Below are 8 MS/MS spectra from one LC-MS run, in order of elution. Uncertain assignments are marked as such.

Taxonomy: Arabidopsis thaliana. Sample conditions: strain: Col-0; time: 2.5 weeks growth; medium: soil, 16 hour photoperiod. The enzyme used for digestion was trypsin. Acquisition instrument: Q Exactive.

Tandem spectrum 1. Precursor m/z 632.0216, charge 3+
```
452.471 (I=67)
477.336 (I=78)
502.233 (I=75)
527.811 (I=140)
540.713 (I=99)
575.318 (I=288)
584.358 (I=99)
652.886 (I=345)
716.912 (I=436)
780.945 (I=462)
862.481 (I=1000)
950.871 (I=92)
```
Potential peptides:
  AVYQQHLSNRPVNVLR (90%)
Marked peaks:
mz,ion
527.811,y_9^2
575.318,y_14^3
584.358,y_10^2
652.886,y_11^2
716.912,y_12^2
780.945,y_13^2
862.481,y_14^2

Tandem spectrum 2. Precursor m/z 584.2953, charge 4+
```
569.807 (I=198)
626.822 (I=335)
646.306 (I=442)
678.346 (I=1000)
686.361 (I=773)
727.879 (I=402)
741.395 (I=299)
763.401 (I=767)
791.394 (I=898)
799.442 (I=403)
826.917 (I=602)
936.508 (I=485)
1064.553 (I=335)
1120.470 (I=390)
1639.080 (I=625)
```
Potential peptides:
  EKSETAYAVYQQHLSNRPVN (90%)
Marked peaks:
mz,ion
646.306,b_6
678.346,y_11^2
686.361,y_6
727.879,y_12^2
763.401,y_13^2
799.442,y_7
936.508,y_8
1064.553,y_9

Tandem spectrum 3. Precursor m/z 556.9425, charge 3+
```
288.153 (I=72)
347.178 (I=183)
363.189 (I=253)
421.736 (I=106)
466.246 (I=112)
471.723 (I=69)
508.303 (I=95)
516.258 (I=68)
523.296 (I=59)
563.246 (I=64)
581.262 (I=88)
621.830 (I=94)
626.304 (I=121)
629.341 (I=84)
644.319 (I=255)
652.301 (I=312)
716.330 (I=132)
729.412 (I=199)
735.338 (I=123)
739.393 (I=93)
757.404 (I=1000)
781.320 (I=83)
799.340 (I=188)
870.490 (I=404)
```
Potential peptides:
  GAPHPPSLLM(ox)ADTW(diox)K (40%)
  something unlisted (60%)
Marked peaks:
mz,ion
516.258,int PHPPS
563.246,y_4-H2O
581.262,y_4
626.304,b_7-H2O
629.341,int PSLLM(ox)A
644.319,b_7
652.301,y_5
729.412,a_8
735.338,y_6-CH4SO
739.393,b_8-H2O
757.404,b_8
781.320,y_6-H2O
799.340,y_6
870.490,b_9

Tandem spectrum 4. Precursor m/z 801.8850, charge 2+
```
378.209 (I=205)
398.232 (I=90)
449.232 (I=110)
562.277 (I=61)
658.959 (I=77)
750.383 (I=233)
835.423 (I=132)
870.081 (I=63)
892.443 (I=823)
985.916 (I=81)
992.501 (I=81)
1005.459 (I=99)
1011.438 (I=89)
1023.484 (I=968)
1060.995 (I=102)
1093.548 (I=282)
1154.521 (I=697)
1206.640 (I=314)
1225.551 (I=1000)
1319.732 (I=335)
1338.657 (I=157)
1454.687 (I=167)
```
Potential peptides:
  TYIAMMGSGGLTDASK (90%)
Marked peaks:
mz,ion
378.209,b_3
449.232,b_4
562.277,b_5-H2O
835.423,y_9
892.443,y_10
1005.459,y_11-H2O
1023.484,y_11
1154.521,y_12
1225.551,y_13
1338.657,y_14

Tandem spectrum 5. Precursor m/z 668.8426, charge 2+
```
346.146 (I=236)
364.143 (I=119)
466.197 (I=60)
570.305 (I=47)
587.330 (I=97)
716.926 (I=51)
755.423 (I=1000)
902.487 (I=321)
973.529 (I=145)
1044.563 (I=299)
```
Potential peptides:
  EYAAFPAPW(ox)LR (60%)
  EYAAFPAP(ox)WLR (15%)
  something unlisted (25%)
Localization is not certain.
Marked peaks (top candidate):
mz,ion
346.146,b_3-H2O
570.305,y_4-NH3
587.330,y_4
755.423,y_6
902.487,y_7
973.529,y_8
1044.563,y_9

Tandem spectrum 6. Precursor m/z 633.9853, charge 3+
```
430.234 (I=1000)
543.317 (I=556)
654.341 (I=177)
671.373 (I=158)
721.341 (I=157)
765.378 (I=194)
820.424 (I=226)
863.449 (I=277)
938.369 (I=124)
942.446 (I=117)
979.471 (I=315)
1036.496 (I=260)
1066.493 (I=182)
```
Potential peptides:
  AIIGTIGDVDSYQLPDAK + an aluminium ion in place of three protons (+23.958 Da) (site open) (40%)
  something unlisted (60%)
Marked peaks:
mz,ion
430.234,y_4
543.317,y_5
654.341,y_6-NH3
671.373,y_6
765.378,b_8
979.471,b_10
1036.496,y_9
1066.493,b_11

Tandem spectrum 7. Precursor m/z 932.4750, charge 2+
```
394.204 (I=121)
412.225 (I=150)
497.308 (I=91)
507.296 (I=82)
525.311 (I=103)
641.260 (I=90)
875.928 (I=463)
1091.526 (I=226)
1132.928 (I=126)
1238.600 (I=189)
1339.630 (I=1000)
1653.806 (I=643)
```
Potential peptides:
  LPGGSITFTC(cam)E(me)SWVAPK (20%)
  LPGGSLTFTC(cam)E(me)SWVAPK (20%)
  something unlisted (60%)
Leucine and isoleucine cannot be told apart here.
Marked peaks (top candidate):
mz,ion
394.204,b_5-H2O
412.225,b_5
507.296,b_6-H2O
525.311,b_6
875.928,y_16^2
1091.526,y_9
1238.600,y_10
1339.630,y_11
1653.806,y_15

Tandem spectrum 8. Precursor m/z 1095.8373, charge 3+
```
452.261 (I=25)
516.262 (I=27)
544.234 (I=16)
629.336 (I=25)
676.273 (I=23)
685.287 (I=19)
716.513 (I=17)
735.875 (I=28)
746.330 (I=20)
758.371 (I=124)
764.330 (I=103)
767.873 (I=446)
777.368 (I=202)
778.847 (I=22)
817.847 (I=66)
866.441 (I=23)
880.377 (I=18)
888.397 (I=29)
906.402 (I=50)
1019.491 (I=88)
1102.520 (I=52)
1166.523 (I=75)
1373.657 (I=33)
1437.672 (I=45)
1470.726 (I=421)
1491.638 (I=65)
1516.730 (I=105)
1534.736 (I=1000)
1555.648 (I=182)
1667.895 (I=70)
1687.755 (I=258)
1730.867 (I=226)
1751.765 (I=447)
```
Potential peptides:
  LMDYGFHGPTM(diox)SWPVPGTLM(ox)IEPTESESK (20%)
  LM(diox)DYGFHGPTMSWPVPGTLM(ox)IEPTESESK (10%)
  LMDYGFHGPTMSW(diox)PVPGTLM(ox)IEPTESESK (5%)
  something unlisted (65%)
Localization is not certain.
Marked peaks (top candidate):
mz,ion
629.336,int PGTLM(ox)I
676.273,b_12-H2O^2
685.287,b_12^2
735.875,y_14-CH4SO^2
767.873,y_14^2
777.368,y_7
817.847,b_14-H2O^2
888.397,y_8-H2O
906.402,y_8
1019.491,y_9
1166.523,y_10
1437.672,y_13
1516.730,y_14-H2O
1534.736,y_14
1555.648,b_13
1730.867,y_16
1751.765,b_15